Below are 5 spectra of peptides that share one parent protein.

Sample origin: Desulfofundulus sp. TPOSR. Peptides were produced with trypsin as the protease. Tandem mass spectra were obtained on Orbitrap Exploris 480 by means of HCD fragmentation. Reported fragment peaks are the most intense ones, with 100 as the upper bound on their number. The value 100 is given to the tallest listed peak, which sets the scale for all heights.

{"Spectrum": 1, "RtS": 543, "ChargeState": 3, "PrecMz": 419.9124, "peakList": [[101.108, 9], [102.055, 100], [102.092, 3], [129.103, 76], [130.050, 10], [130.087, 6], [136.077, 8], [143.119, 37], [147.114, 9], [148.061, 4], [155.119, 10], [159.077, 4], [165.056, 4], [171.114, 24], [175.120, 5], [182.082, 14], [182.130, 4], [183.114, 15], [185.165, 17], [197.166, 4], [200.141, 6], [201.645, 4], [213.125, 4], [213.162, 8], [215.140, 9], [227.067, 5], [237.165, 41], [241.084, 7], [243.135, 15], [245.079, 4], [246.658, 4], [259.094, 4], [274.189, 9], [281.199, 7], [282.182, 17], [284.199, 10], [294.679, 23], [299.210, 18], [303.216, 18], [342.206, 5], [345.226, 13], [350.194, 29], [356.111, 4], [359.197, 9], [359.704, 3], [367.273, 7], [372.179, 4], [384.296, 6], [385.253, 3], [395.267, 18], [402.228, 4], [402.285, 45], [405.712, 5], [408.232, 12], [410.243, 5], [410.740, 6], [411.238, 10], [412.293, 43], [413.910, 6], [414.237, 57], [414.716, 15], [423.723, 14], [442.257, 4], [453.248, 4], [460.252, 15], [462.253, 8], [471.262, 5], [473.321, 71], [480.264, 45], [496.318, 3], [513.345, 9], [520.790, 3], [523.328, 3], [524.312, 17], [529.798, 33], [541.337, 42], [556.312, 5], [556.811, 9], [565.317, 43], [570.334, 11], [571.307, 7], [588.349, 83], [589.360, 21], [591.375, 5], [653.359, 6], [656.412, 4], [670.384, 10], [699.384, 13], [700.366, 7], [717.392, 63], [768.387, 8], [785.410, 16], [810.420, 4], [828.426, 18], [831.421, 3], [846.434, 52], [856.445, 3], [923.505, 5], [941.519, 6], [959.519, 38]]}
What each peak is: 147.114 y1, 303.216 y2, 402.285 y3, 201.645 y3^2+, 473.321 y4, 237.165 y4^2+, 588.349 y5, 294.679 y5^2+, 717.392 y6, 359.197 y6^2+, 846.434 y7, 423.723 y7^2+, 959.519 y8, 480.264 y8^2+, 529.798 y9^2+, 565.317 y10^2+, 200.141 b2, 299.210 b3, 412.293 b4, 541.337 b5, 670.384 b6, 785.410 b7, 856.445 b8, 556.312 b10^2+, 129.103 y1-H2O, 130.087 y1-NH3, 385.253 y3-NH3, 570.334 y5-H2O, 699.384 y6-H2O, 700.366 y6-NH3, 350.194 y6-H2O^2+, 828.426 y7-H2O, 414.716 y7-H2O^2+, 941.519 y8-H2O, 471.262 y8-H2O^2+, 520.790 y9-H2O^2+, 182.130 b2-H2O, 183.114 b2-NH3, 281.199 b3-H2O, 282.182 b3-NH3, 395.267 b4-NH3, 523.328 b5-H2O, 524.312 b5-NH3, 653.359 b6-NH3, 768.387 b7-NH3, 101.108 a1, 384.296 a4, 513.345 a5, 413.910 precursor-H2O^3+, 414.237 precursor-NH3^3+, 143.119 internal AV-CO, 171.114 internal AV, 185.165 internal VL-CO, 213.162 internal VL, 215.140 internal LE-CO, 227.067 internal ED-H2O, 241.084 internal EE-H2O, 243.135 internal LE, 245.079 internal ED, 259.094 internal EE, 284.199 internal AVL, 342.206 internal VLE, 372.179 internal LEE, 102.055 imm. E
Match: KAVLEEDAVRK (confident)

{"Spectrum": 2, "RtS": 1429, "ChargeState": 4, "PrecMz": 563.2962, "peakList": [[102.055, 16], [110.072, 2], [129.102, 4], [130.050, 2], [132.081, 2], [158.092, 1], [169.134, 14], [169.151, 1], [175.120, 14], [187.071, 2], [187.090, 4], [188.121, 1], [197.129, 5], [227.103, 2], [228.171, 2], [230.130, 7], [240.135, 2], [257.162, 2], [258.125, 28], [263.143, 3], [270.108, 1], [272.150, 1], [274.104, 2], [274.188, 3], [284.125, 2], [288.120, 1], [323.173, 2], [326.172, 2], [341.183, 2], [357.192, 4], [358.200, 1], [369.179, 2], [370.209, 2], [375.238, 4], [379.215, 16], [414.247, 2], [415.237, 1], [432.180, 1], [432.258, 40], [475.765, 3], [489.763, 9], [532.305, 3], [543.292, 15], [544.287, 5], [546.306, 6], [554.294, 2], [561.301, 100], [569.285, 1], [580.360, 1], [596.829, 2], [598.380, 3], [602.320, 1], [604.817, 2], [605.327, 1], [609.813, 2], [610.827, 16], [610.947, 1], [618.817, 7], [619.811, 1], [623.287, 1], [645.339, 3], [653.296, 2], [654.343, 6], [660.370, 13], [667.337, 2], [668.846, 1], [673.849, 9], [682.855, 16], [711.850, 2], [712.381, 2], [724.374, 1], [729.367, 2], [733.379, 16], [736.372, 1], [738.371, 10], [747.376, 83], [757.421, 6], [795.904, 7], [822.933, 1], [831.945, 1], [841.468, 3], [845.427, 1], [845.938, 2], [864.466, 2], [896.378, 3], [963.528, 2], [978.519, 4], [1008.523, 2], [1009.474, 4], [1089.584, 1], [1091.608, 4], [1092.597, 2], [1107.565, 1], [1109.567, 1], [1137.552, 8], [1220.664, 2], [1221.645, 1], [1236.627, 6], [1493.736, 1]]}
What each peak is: 175.120 y1, 274.188 y2, 375.238 y3, 188.121 y3^2+, 432.258 y4, 561.301 y5, 660.370 y6, 757.421 y7, 379.215 y7^2+, 258.125 b2, 357.192 b3, 841.468 b7, 978.519 b8, 489.763 b8^2+, 1091.608 b9, 546.306 b9^2+, 610.827 b10^2+, 654.343 b11^2+, 682.855 b12^2+, 1493.736 b13, 747.376 b13^2+, 795.904 b14^2+, 158.092 y1-NH3, 257.162 y2-NH3, 414.247 y4-H2O, 543.292 y5-H2O, 272.150 y5-H2O^2+, 370.209 y7-H2O^2+, 580.360 b5-H2O, 602.320 b10-NH3^2+, 645.339 b11-H2O^2+, 673.849 b12-H2O^2+, 738.371 b13-H2O^2+, 230.130 a2, 169.134 internal PV-CO, 187.071 internal GE, 197.129 internal PV, 227.103 internal EP, 228.171 internal VK, 270.108 internal EGT-H2O, 274.104 internal ESG, 284.125 internal GEP, 288.120 internal EGT, 326.172 internal EPV, 102.055 imm. E, 110.072 imm. H
Match: AWVKLNEHLESGEPVEGTVR (confident)

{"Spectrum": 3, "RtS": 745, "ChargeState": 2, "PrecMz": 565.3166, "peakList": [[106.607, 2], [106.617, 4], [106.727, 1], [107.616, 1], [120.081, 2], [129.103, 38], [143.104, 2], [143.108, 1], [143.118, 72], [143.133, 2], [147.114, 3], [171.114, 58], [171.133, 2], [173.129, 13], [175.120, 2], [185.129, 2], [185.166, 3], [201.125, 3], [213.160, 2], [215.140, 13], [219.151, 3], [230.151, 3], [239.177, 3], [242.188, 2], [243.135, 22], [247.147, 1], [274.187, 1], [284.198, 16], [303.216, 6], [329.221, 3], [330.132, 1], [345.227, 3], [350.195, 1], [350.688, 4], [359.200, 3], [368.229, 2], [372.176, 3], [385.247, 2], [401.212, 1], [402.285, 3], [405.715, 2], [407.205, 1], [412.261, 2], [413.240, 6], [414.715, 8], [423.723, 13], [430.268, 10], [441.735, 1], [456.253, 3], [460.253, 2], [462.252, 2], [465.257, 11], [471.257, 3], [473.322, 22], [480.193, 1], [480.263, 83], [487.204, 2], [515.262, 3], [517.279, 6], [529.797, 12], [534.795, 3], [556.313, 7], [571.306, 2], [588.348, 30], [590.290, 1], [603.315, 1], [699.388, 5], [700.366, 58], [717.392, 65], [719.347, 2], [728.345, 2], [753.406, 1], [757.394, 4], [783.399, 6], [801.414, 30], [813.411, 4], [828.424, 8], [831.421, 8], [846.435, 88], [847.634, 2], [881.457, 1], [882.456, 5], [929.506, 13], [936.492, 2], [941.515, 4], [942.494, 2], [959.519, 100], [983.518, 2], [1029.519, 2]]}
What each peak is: 147.114 y1, 303.216 y2, 402.285 y3, 473.322 y4, 588.348 y5, 717.392 y6, 359.200 y6^2+, 846.435 y7, 423.723 y7^2+, 959.519 y8, 480.263 y8^2+, 529.797 y9^2+, 171.114 b2, 284.198 b3, 413.240 b4, 728.345 b7, 983.518 b9, 129.103 y1-H2O, 699.388 y6-H2O, 700.366 y6-NH3, 350.195 y6-H2O^2+, 350.688 y6-NH3^2+, 828.424 y7-H2O, 414.715 y7-H2O^2+, 941.515 y8-H2O, 942.494 y8-NH3, 471.257 y8-H2O^2+, 143.118 a2, 385.247 a4, 556.313 precursor-H2O^2+, 185.166 internal VL-CO, 213.160 internal VL, 215.140 internal LE-CO, 243.135 internal LE, 372.176 internal LEE, 487.204 internal LEED
Match: AVLEEDAVRK (confident)
Apparently also in the isolation window: SLKTPEEVAR, 2+, precursor 565.32. Ions: 175.120 y1, 201.125 b2, 329.221 b3, 345.227 y3, 430.268 b4, 603.315 y5, 801.414 y7, 929.506 y8

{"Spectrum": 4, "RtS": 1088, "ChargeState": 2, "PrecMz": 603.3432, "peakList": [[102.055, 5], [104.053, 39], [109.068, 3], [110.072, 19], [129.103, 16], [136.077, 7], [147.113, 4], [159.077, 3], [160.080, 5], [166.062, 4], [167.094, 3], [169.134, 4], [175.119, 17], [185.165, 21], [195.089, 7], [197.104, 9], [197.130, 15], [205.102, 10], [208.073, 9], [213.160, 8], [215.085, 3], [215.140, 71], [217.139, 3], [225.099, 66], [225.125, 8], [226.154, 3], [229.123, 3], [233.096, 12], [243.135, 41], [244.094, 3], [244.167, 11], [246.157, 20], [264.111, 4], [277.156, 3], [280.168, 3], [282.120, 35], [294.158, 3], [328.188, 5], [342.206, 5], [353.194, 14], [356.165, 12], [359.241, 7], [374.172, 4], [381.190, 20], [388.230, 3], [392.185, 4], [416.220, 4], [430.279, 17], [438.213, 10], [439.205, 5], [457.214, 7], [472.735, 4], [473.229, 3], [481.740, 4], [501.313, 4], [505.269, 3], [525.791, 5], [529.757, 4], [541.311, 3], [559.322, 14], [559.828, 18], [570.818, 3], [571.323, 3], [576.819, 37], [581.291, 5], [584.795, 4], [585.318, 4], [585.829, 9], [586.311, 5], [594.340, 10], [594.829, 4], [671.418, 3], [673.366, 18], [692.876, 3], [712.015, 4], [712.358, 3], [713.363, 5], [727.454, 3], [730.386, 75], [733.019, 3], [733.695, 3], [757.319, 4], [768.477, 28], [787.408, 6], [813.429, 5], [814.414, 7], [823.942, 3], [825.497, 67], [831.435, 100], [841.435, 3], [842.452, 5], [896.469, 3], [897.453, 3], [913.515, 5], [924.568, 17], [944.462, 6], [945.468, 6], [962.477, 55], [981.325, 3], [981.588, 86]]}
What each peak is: 175.119 y1, 246.157 y2, 388.230 y4, 501.313 y5, 671.418 y7, 768.477 y8, 825.497 y9, 924.568 y10, 981.588 y11, 559.828 y12^2+, 225.099 b2, 282.120 b3, 381.190 b4, 438.213 b5, 353.194 b8^2+, 264.111 b3-H2O, 197.104 a2, 594.340 precursor-H2O^2+, 594.829 precursor-NH3^2+, 294.158 internal HGV, 110.072 imm. H
Match: SHGVGPGILAAAR (confident)
Apparently also in the isolation window: ELMTGNEAIAR, 2+, precursor 602.81. Ions: 243.135 b2, 359.241 y3, 430.279 y4, 559.322 y5, 673.366 y6, 730.386 y7, 831.435 y8, 962.477 y9

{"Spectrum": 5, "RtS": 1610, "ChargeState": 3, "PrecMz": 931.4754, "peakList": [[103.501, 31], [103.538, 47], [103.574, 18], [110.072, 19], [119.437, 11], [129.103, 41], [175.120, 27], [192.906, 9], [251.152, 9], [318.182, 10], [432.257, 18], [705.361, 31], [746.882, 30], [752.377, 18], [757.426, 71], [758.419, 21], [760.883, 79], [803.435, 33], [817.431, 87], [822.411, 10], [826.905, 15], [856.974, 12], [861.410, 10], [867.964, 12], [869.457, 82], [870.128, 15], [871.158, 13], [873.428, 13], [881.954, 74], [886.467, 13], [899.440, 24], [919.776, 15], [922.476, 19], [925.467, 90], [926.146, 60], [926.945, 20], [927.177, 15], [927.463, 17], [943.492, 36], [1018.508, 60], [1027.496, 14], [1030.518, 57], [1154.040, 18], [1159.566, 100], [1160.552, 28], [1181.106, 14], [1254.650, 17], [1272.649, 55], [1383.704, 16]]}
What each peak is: 175.120 y1, 432.257 y4, 757.426 y7, 886.467 y8, 943.492 y9, 1030.518 y10, 1159.566 y11, 1272.649 y12, 705.361 y13^2+, 826.905 y15^2+, 899.440 b8, 1254.650 b11, 1383.704 b12, 760.883 b13^2+, 817.431 b14^2+, 881.954 b15^2+, 925.467 b16^2+, 1018.508 b18^2+, 869.457 y8-NH3, 752.377 b13-NH3^2+, 873.428 b15-NH3^2+, 251.152 internal HL, 110.072 imm. H
Match: ADAERAWVKLNEHLESGEPVEGTVR (confident)

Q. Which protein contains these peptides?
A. 4-hydroxy-3-methylbut-2-enyl diphosphate reductase (ispH, A0A1M6HHQ0, Desulfofundulus thermosubterraneus).

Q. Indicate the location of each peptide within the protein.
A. SHGVGPGILAAAR (51-63), ADAERAWVKLNEHLESGEPVEGTVR (416-440), AWVKLNEHLESGEPVEGTVR (421-440), KAVLEEDAVRK (497-507), AVLEEDAVRK (498-507).

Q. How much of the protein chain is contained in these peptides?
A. 49 of 709 residues; coverage 7%.